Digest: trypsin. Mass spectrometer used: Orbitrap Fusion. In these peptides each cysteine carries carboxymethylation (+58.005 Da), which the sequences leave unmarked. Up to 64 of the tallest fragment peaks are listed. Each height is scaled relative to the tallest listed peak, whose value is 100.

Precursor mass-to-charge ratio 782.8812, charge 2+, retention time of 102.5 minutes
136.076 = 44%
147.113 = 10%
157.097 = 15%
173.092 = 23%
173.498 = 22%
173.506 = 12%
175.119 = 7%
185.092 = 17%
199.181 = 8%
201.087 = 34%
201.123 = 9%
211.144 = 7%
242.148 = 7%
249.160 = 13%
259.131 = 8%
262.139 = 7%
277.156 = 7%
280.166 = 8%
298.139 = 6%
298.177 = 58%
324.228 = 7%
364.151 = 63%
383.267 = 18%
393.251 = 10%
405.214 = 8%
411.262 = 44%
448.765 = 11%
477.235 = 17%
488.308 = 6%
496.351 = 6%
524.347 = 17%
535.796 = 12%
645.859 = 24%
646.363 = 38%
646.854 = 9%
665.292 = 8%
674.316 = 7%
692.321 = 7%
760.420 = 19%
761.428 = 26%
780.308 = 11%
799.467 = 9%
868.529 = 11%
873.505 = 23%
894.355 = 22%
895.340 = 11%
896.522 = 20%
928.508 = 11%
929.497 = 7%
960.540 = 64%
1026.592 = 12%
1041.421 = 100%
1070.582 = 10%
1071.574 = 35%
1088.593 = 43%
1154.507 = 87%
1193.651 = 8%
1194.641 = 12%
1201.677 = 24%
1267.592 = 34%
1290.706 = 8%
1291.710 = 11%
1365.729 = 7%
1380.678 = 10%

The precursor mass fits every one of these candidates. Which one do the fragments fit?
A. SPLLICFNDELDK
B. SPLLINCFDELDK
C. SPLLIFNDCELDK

The answer is C. Matching the b and y ions to the spectrum gives 10 for A, 10 for B and 12 for C.

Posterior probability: 0.99
Fragment ions: y1 (147.113), y2 (262.139), y6 (780.308), y7 (894.355), y8 (1041.421), y9 (1154.507), y10 (1267.592), y11 (1380.678), b2 (185.092), b3 (298.177), b4 (411.262), b5 (524.347), b3-H2O (280.166), b4-H2O (393.251), a2 (157.097), a4 (383.267), a5 (496.351), internal PLL (324.228)